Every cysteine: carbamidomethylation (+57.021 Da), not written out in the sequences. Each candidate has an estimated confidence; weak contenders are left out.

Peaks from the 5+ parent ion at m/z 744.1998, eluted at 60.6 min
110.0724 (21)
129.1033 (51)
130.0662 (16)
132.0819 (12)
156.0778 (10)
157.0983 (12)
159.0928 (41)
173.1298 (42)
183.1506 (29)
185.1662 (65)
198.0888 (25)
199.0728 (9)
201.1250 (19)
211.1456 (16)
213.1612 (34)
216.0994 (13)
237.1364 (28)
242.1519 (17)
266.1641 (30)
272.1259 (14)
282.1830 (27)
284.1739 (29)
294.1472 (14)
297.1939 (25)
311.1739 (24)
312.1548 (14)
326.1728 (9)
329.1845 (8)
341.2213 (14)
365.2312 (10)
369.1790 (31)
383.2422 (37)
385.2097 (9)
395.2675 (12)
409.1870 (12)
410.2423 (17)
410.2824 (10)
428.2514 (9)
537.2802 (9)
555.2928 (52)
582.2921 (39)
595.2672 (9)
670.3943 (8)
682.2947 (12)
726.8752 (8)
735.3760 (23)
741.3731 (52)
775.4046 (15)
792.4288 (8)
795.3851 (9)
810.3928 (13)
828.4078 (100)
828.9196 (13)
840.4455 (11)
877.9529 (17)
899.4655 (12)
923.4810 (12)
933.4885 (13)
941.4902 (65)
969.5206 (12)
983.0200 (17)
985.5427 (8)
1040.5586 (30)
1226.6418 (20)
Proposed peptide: VLQSIGVDPLPAKLSYDKSHDQVWVLSWGDVHK
Match confidence: probable, 90%
Molecular formula: C171H262N44O49; Calculated mass: 3715.9362 Da; Precursor error: +7.1 ppm; Share of listed intensity explained: 78%; Cleavages seen: 11 of 32; Measured neutral mass: 3715.963 Da
Peak identities: 284.1739 is y2 +HK; 383.2422 is y3 +V; 555.2928 is y5 +GD; 741.3731 is y6 +W; 828.4078 is y7 +S; 941.4902 is y8 +L; 1040.5586 is y9 +V; 1226.6418 is y10 +W; 213.1612 is b2 +VL; 341.2213 is b3 +Q; 428.2514 is b4 +S; 129.1033 is y1-H2O; 266.1641 is y2-H2O; 365.2312 is y3-H2O; 537.2802 is y5-H2O; 810.3928 is y7-H2O; 923.4810 is y8-H2O; 410.2423 is b4-H2O; 185.1662 is a2; 157.0983 is int GV; 173.1298 is int SI-CO; 183.1506 is int PL-CO; 198.0888 is int QS-H2O; 201.1250 is int SI; 211.1456 is int PL; 216.0994 is int QS; 237.1364 is int VH; 242.1519 is int LQ; 272.1259 is int GVD; 282.1830 is int LPA; 297.1939 is int PAK; 311.1739 is int LQS-H2O; 312.1548 is int VDP; 326.1728 is int DPL; 329.1845 is int LQS; 369.1790 is int GVDP; 385.2097 is int IGVD; 409.1870 is int GDVH; 410.2824 is int LPAK; 110.0724 is Imm-H; 159.0928 is Imm-W

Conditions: Source species: Homo sapiens. Peptides were produced with trypsin as the protease. Fragmentation method: HCD.